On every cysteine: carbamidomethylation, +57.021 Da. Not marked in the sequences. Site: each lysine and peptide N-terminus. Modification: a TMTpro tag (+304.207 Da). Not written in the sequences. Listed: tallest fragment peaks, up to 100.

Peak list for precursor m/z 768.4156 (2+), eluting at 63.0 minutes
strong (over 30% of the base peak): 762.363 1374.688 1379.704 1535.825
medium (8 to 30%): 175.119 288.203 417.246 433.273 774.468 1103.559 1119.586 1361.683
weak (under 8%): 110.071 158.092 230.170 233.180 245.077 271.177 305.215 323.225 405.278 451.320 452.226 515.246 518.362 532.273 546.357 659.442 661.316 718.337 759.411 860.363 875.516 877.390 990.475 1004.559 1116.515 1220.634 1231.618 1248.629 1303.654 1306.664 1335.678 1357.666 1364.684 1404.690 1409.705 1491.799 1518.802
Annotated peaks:
  158.092 y1-NH3
  175.119 y1
  271.177 y2-NH3
  288.203 y2
  305.215 whole tag
  405.278 a1
  417.246 y3
  433.273 b1
  515.246 y4-NH3
  518.362 a2
  532.273 y4
  546.357 b2
  659.442 b3
  661.316 y5
  759.411 precursor-H2O²⁺
  762.363 y6
  774.468 b4
  860.363 y7-NH3
  875.516 b5
  877.390 y7
  990.475 y8
  1004.559 b6
  1103.559 y9
  1119.586 b7
  1220.634 a8
  1248.629 b8
  1535.825 precursor
Shortlist:
1) QILDTEDELR | very strong
PTMs: only the fixed ones | Molecular formula: C59[13C]7H111N15[15N]2O24 | Share of listed intensity explained: 61% | Bonds covered: 9 of 9 | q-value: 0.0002 | Measured neutral mass: 1534.817 Da | Stretches of unproven order: none

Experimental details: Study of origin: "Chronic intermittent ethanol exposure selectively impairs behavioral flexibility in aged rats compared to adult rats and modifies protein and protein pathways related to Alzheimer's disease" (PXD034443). Organism of origin: Rattus norvegicus. Recorded for this sample: material: hippocampus; time: young adult (8 weeks old at start); tmt mix: ethanol gavage and water gavage rats; fraction: 11. Digestion was done with trypsin. The instrument was Q Exactive HF.